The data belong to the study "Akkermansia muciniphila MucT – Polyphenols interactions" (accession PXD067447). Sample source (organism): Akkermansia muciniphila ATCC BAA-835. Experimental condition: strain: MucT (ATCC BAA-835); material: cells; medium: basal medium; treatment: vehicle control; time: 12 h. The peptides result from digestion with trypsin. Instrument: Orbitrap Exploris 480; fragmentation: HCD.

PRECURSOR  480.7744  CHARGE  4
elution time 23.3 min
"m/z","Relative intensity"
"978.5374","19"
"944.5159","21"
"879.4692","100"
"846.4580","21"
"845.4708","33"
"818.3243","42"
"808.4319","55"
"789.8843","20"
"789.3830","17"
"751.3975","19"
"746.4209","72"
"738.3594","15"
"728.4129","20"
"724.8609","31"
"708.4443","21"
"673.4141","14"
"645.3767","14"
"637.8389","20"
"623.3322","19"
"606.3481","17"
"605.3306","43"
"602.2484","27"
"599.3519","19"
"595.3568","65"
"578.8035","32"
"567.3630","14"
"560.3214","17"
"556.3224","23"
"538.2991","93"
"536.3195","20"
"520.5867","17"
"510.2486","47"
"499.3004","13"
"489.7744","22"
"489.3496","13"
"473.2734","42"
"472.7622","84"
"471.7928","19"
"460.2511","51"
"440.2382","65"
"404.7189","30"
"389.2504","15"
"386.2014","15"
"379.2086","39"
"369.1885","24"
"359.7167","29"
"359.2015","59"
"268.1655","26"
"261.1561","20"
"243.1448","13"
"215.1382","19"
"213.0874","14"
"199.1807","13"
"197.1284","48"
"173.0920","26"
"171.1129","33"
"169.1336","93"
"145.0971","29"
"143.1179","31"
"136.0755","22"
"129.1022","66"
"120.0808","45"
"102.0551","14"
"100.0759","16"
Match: ATIANKFVPVAGGSAFKNK
Probability: 99%
Chemical formula: C88H142N24O24
Precursor error: +2.9 ppm
Bonds covered: 10 of 18
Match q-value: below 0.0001
Protein match: Elongation factor G (fusA, B2UMU2)
Location: 270-288
Stretches of unproven order: A1-T2, I3-K6, G12-A15, N18-K19
Ion assignments: 879.4692: y9; 538.2991: y11²⁺; 746.4209: b7; 129.1022: y1-H2O; 440.2382: y9²⁺; 359.2015: y11³⁺; 808.4319: y8; 120.0808: immonium F; 605.3306: b13-NH3²⁺; 404.7189: y8²⁺; 145.0971: a2; 173.0920: b2; 268.1655: b3-H2O; 489.7744: y10²⁺; 261.1561: y2; 728.4129: b7-H2O; 536.3195: y4; 978.5374: y10; 599.3519: b6; 389.2504: y3; 243.1448: y2-H2O
Another precursor seems to contribute: RGDSGETDLMFGR/3 at m/z 480.89, with 379.2086: y3; 510.2486: y4; 623.3322: y5; 738.3594: y6; 818.3243: b8